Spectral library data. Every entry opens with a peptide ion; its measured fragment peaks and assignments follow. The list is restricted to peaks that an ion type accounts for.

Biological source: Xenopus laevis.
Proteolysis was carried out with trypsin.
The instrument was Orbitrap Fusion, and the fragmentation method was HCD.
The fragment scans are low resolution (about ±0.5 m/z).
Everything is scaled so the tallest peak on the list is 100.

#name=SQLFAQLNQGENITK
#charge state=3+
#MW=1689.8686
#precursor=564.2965
m/z, int %, Annotation
129.08, 64, y1-H2O
147.03, 54, y1
181.04, 24, y3++
216.03, 100, b2
248.07, 54, y2
329.06, 68, b3
475.23, 28, y4
547.28, 39, b5
661.20, 79, y6
662.17, 40, y6 isotope
772.34, 38, y7-NH3
789.29, 31, y7
886.38, 22, y8-NH3
903.33, 45, y8
904.41, 22, y8 isotope
Est. probability: 0.99